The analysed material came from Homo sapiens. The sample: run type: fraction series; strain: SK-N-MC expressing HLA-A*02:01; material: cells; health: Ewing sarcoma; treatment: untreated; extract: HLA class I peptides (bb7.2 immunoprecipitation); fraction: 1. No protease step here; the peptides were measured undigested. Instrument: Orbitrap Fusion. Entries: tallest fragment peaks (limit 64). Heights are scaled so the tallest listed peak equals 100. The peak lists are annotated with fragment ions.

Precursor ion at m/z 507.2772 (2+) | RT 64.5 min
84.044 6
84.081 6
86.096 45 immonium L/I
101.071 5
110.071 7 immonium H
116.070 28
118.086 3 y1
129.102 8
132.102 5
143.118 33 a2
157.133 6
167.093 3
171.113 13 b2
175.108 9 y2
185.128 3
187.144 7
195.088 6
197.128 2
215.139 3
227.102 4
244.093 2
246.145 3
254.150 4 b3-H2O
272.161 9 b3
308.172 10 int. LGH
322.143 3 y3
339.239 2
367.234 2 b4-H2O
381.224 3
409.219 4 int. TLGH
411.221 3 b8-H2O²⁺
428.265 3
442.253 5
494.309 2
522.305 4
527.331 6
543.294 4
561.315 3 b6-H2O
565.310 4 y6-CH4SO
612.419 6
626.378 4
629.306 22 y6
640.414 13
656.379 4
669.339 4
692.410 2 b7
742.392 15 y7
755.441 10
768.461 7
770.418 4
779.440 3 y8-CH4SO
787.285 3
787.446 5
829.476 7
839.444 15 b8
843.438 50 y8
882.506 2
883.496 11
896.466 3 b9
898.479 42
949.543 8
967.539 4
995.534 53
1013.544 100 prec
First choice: GLTLGHLM(ox)GV (99%)
Molecular formula: C44H76N12O13S; Precursor mass error: +2.3 ppm; Explained intensity: 53%; Protein: Phenylalanine--tRNA ligase alpha subunit (FARSA, Q9Y285); Observed mass: 1012.540 Da; Order not shown by the fragments: G1-L2, G5-L7